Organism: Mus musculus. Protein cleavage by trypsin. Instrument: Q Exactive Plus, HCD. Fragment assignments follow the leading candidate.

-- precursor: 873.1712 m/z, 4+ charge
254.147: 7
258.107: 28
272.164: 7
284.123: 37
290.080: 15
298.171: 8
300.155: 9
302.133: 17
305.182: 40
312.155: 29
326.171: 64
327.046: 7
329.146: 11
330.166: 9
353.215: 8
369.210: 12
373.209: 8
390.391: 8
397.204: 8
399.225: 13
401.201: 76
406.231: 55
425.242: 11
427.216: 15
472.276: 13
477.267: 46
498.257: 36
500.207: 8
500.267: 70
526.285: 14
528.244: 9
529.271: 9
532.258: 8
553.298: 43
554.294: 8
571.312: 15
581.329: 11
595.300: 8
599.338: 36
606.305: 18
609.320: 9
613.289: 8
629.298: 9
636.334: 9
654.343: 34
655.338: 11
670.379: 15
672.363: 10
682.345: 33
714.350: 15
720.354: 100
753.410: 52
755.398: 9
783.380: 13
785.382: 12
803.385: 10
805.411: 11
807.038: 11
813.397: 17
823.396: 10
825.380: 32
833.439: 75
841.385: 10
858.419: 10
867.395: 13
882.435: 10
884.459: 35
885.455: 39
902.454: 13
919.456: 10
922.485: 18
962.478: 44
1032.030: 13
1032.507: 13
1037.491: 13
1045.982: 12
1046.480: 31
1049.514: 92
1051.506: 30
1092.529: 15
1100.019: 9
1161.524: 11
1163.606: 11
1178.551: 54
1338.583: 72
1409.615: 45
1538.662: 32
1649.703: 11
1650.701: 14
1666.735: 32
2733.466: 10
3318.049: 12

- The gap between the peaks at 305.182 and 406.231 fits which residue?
  Taking the difference yields 101.049, in agreement with threonine (T), residue mass 101.048.

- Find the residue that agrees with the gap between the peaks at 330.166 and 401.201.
  Peak-to-peak difference 71.035; matches alanine (A), residue mass 71.037.

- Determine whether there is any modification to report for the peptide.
  Yes, it carries carbamidomethylation on C22.

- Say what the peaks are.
  720.35 y7, 1049.51 y10, 401.20 b4, 833.44 y8, 1338.58 y12, 500.27 b5, 326.17 int(PDL), 406.23 y4, 1178.55 y11, 753.41 b8-H2O, 477.27 y5, 1409.62 y13, 962.48 y9, 553.30 int(PDLVQ), 305.18 y3, 885.46 b9-H2O+i, 284.12 int(PEG), 498.26 int(PEGLT), 599.34 b6, 884.46 b9-H2O, 682.35 int(PDLVQE), 1666.74 y15, 1538.66 y14, 312.16 b3-H2O, 258.11 int(QE), 606.31 y6, 302.13 int(TEA), 290.08 int(C[Carbamidomethyl]E), 670.38 b7, 427.22 int(LTPD), 1650.70 y15-NH3+i, 399.23 int(EAVV), 902.45 b9, 472.28 a5, 369.21 int(GLTP), 1045.98 y19²⁺, 1161.52 y11-NH3, 1649.70 y15-NH3, 329.15 int(QEA), 425.24 int(PDLV), 581.33 b6-H2O, 330.17 b3, 300.16 int(EAV), 373.21 a4

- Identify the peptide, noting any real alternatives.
  VTEAVVATMPEGLTPDLVQEAC[Carbamidomethyl]ESELNEATGTK
Match confidence: high, 99%

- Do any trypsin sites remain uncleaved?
  None were missed.

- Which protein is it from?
  Reticulon-4 (Rtn4, Q99P72), residues 516 to 548.

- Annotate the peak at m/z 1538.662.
  m/z 1538.662 is identified as y14, representing the last 14 residues (EACESELNEATGTK), charge 1+.